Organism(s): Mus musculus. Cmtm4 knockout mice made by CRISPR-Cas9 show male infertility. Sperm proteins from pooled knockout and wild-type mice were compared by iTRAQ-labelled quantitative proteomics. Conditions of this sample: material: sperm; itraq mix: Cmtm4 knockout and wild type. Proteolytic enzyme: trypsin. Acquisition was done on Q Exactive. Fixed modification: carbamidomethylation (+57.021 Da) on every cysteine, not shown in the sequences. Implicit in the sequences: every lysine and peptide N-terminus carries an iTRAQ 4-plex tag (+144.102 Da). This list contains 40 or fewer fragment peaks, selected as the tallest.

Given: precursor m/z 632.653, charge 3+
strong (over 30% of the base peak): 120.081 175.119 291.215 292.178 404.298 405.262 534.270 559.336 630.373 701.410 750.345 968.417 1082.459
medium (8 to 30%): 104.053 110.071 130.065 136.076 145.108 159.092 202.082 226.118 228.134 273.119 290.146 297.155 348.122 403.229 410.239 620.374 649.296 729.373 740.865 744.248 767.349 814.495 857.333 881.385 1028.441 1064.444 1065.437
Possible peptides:
* FIPGAALNSMTDMLDR (confidence 0.99)
Modifications: only the fixed ones
Elemental formula: C79[13C]3H134N21[15N]O25S2
Calculated monoisotopic mass: 1894.9403 Da
Organism: Mus musculus
Order not shown by the fragments: P3-G4
Interpreted peaks: 175.119: y1 +R | 290.146: y2 +D | 403.229: y3 +L | 534.270: y4 +M | 649.296: y5 +D | 750.345: y6 +T | 881.385: y7 +M | 968.417: y8 +S | 1082.459: y9 +N | 292.178: b1 +F | 405.262: b2 +I | 559.336: b4 +PG | 630.373: b5 +A | 701.410: b6 +A | 814.495: b7 +L | 273.119: y2-NH3 | 1064.444: y9-H2O | 1065.437: y9-NH3 | 202.082: int. NS | 226.118: int. PGA | 228.134: int. LN | 297.155: int. PGAA | 348.122: int. MTD | 410.239: int. PGAAL | 104.053: M immonium | 120.081: F immonium | 145.108: intact tag